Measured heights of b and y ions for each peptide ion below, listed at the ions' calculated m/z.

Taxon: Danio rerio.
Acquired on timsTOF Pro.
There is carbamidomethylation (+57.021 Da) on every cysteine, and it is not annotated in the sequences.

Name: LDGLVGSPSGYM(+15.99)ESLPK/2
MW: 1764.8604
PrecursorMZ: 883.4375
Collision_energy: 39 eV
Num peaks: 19
244.166 36 y2
286.140 95 b3
357.250 47 y3
399.224 90 b4
444.282 20 y4
498.292 43 b5
555.314 37 b6
573.324 10 y5
642.346 23 b7
720.360 9 y6
883.423 65 y7
883.452 100 b10
940.444 22 y8
1027.476 64 y9
1046.515 36 b11
1124.529 35 y10
1268.583 78 y12
1322.593 36 b13
1367.651 11 y13

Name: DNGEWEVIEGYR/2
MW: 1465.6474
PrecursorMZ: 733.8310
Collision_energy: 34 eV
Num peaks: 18
230.077 19 b2
287.099 27 b3
338.182 18 y2
395.204 83 y3
416.141 31 b4
524.246 56 y4
602.221 19 b5
637.330 39 y5
731.263 15 b6
736.399 100 y6
830.332 16 b7
865.441 25 y7
943.416 4 b8
1051.521 18 y8
1072.458 14 b9
1129.480 4 b10
1180.563 12 y9
1237.585 19 y10

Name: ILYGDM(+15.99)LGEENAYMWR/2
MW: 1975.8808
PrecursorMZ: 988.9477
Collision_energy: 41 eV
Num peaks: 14
227.175 100 b2
361.198 62 y2
390.239 38 b3
447.260 14 b4
492.239 38 y3
655.302 59 y4
709.323 46 b6
726.339 74 y5
822.407 29 b7
840.382 16 y6
969.425 58 y7
1098.467 13 y8
1137.513 57 b10
1155.489 13 y9

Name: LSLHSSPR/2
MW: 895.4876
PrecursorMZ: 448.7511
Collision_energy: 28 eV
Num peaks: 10
272.172 9 y2
359.204 24 y3
446.236 100 y4
451.266 6 b4
538.298 3 b5
583.295 22 y5
625.330 3 b6
696.379 9 y6
722.383 1 b7
783.411 5 y7

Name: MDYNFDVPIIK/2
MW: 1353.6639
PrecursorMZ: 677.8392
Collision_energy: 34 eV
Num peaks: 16
247.075 13 b2
260.197 31 y2
373.281 96 y3
410.138 78 b3
470.334 100 y4
524.181 78 b4
569.402 70 y5
671.249 22 b5
684.429 11 y6
786.276 16 b6
831.497 55 y7
885.345 73 b7
945.540 59 y8
1108.604 45 y9
1208.566 46 b10
1223.631 60 y10

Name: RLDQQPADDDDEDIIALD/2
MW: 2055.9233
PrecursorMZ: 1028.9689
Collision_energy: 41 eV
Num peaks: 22
247.129 60 y2
270.192 47 b2
318.166 24 y3
385.219 18 b3
431.250 47 y4
513.278 20 b4
544.334 8 y5
641.337 100 b5
659.361 8 y6
738.389 8 b6
809.426 31 b7
924.453 7 b8
1018.458 9 y9
1039.480 8 b9
1133.484 7 y10
1154.507 8 b10
1248.511 7 y11
1269.534 7 b11
1398.577 18 b12
1416.601 40 y13
1513.604 37 b13
1626.688 7 b14

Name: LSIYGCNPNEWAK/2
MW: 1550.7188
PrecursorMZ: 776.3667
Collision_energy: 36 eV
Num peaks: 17
201.123 83 b2
314.207 100 b3
404.229 86 y3
477.271 38 b4
533.272 34 y4
534.292 66 b5
647.315 57 y5
694.323 36 b6
744.367 74 y6
808.366 36 b7
858.410 86 y7
905.419 17 b8
1018.441 45 y8
1019.461 41 b9
1075.463 98 y9
1238.526 16 y10
1351.610 22 y11

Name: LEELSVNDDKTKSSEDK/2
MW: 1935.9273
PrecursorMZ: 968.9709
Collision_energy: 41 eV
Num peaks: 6
243.134 60 b2
478.214 100 y4
485.261 49 b4
565.246 56 y5
794.389 49 y7
1037.511 21 y9

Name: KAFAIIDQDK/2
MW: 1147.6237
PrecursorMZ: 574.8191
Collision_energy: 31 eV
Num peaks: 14
262.140 44 y2
347.208 20 b3
390.198 40 y3
418.245 24 b4
505.225 53 y4
531.329 29 b5
618.309 100 y5
644.413 7 b6
731.393 34 y6
759.440 8 b7
802.430 60 y7
949.499 27 y8
1002.525 17 b9
1020.536 8 y9

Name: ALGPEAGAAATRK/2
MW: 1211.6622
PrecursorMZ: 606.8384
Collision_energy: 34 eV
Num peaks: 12
242.150 100 b3
475.299 94 y4
539.282 17 b6
546.336 49 y5
596.304 81 b7
617.373 68 y6
667.341 14 b8
674.394 75 y7
745.432 89 y8
874.474 17 y9
971.527 16 y10
1028.548 43 y11

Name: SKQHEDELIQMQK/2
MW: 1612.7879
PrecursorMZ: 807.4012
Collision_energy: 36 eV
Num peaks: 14
216.134 100 b2
275.171 68 y2
344.193 98 b3
406.212 67 y3
481.252 18 b4
534.270 21 y4
610.294 74 b5
647.354 33 y5
725.321 55 b6
854.364 21 b7
967.448 14 b8
1004.508 17 y8
1080.532 30 b9
1133.551 18 y9

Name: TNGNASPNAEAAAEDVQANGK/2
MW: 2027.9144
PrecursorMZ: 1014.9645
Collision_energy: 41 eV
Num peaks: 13
318.177 26 y3
387.162 59 b4
389.214 100 y4
458.199 15 b5
517.273 30 y5
545.231 20 b6
616.341 10 y6
731.368 11 y7
756.327 57 b8
827.364 31 b9
860.411 10 y8
931.448 20 y9
1098.481 12 b12

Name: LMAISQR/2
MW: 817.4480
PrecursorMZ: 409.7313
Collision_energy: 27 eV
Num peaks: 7
245.132 4 b2
303.178 12 y2
316.169 9 b3
390.210 21 y3
503.294 51 y4
574.331 100 y5
705.371 44 y6